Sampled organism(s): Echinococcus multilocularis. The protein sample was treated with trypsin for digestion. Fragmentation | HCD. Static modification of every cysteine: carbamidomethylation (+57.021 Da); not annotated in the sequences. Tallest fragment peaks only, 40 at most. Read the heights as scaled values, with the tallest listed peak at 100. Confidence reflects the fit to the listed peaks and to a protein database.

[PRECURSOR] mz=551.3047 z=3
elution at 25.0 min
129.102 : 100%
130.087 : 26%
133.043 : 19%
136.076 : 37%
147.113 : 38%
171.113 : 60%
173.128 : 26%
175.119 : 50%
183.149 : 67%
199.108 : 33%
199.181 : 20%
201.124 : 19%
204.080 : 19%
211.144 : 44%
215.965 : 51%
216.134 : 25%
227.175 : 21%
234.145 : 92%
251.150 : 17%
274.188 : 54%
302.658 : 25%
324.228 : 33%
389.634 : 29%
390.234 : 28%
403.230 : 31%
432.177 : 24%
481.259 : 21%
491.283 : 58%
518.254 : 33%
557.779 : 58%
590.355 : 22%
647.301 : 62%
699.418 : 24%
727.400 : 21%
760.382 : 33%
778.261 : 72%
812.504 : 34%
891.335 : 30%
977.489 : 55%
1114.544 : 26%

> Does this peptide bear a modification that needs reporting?
None.

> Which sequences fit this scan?
- TPLLIHGSNEVTGVSK 99%

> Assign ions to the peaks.
  129.10 y(1)-18
  130.09 y(1)-17
  147.11 y(1)
  171.11 a(2)
  199.11 b(2)
  216.13 y(2)-18
  234.15 y(2)
  324.23 int(PLL)
  390.23 y(4)
  491.28 y(5)
  557.78 y(11)^2
  590.36 y(6)
  727.40 y(14)^2
  977.49 y(10)
  1114.54 y(11)
Further peaks fit a co-eluting peptide: CADRCDLLEDEVR/3 at m/z 550.91, with y(1) 175.12, y(2) 274.19, y(3) 403.23, y(4) 518.25, y(5) 647.30, y(6) 760.38, b(6) 778.26